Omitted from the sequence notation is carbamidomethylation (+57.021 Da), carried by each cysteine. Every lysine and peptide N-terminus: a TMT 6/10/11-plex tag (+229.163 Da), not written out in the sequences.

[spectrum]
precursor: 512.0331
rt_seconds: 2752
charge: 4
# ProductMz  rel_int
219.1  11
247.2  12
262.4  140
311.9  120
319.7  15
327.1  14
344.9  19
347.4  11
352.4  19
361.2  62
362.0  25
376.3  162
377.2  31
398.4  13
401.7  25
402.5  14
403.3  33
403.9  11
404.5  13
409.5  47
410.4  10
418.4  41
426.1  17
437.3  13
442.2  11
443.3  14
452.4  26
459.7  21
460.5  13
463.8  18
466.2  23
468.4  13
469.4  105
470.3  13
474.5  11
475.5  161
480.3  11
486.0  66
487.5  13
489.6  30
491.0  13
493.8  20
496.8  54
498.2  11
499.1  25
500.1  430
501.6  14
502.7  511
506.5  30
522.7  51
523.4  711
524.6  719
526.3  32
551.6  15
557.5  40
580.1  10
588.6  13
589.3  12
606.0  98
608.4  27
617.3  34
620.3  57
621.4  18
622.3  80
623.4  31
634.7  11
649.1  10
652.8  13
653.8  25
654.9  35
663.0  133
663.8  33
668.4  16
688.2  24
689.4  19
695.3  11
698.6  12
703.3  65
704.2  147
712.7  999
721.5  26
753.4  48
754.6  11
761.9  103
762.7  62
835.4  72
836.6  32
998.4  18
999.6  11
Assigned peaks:
b11^2: 712.7
y7^2: 524.6
y2: 523.4
b7^2: 500.1
y1: 376.3
y2^2: 262.4
y9^2 or b10^2: 663.0
y3^2: 311.9
b12^2: 761.9
y8^2 or b9^2: 606.0
y3: 622.3
b4: 620.3
y3 M+1: 623.4
y1 M+1: 377.2
b4 M+1: 621.4
Best match: AVGYTNYPDNVVFK, 0.99
Mods: only the fixed ones; Monoisotopic mass: 2044.1035 Da; Error: -0.1 ppm; Explained intensity: 60%; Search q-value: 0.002; From protein: Pyruvate carboxylase, mitochondrial (PC, P11498); Location: 648-661; Taxon: Homo sapiens; Observed mass: 2044.103 Da

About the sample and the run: The specimen is from Homo sapiens. Sample details: material: cells (streptavidin-enriched proximity-labeled proteins); genotype: doxycycline-inducible AT1R-APEX overexpression; extract: biotin-streptavidin enrichment; method: TMT multiplexed labeling, Orbitrap. Proteins were cut into peptides with trypsin. Ion dissociation was performed by CID. Fragments were measured at unit resolution, so match them within 0.5 m/z.